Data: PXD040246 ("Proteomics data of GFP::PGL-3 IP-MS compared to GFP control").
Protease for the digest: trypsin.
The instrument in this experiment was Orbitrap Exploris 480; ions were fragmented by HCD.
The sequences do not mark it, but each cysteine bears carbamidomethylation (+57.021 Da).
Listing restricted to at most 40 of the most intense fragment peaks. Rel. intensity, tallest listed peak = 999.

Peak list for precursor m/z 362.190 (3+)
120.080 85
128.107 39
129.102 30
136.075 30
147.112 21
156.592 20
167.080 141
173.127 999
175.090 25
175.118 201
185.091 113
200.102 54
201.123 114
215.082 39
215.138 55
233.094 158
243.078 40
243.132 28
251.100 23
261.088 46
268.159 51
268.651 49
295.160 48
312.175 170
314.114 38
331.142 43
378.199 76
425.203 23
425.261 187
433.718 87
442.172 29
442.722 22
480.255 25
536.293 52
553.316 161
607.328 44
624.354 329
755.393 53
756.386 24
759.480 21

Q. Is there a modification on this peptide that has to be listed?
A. Modifications to report: none.

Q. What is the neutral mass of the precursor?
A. Neutral mass = 3 × (m/z − 1.00728) = 1083.548 Da.

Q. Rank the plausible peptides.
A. {"SLEMAQLHR": "99%"}

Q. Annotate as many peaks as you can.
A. y2++ = 156.592; a2+ = 173.127; y1+ = 175.118; internal AQ = 200.102; b2+ = 201.123; internal LE-CO = 215.138; internal EM-CO = 233.094; internal EM-H2O = 243.078; internal LE = 243.132; internal EM = 261.088; y4-NH3++ = 268.651; y2+ = 312.175; internal MAQ = 331.142; y6++ = 378.199; y3+ = 425.261; y7-H2O++ = 433.718; y7++ = 442.722; y4-NH3+ = 536.293; y4+ = 553.316; y5-NH3+ = 607.328; y5+ = 624.354; y6+ = 755.393

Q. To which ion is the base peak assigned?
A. m/z 173.127 is labelled a2+, which refers to the first 2 residues (SL), charge 1+, minus CO.

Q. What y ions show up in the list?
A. y1, y2, y3, y4, y5, y6 and y7.

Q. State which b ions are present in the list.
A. b2.